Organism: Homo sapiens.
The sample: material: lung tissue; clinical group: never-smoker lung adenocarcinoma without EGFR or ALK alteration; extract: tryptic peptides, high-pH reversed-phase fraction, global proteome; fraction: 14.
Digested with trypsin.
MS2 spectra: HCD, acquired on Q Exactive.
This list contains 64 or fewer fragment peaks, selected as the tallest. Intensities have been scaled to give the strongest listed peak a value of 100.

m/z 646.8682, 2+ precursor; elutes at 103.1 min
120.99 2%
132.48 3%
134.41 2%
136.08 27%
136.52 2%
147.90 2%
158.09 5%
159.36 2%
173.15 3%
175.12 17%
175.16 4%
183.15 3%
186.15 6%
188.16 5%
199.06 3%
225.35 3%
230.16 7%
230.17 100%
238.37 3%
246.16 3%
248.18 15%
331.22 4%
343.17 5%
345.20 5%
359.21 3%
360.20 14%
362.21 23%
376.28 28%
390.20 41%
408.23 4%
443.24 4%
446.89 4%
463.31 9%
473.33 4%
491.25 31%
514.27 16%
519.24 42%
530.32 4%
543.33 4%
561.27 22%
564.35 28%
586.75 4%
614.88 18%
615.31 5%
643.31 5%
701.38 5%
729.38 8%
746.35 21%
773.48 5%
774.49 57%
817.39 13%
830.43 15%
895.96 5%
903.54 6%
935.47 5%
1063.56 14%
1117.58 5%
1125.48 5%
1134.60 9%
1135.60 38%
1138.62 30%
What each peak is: {"y1": 376.28, "y2": 463.31, "y3": 564.35, "y5": 774.49, "y6": 903.54, "b1": 390.20, "b2": 519.24, "b4": 729.38, "b5": 830.43, "a1": 362.21, "a2": 491.25, "a4": 701.38, "whole tag": 230.17}
Match: [TMT6plex]-C[Carbamidomethyl]EPITSK[TMT6plex]
Match confidence: strong
Explained intensity: 50%; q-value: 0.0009; Organism: Homo sapiens; Observed mass: 1291.722 Da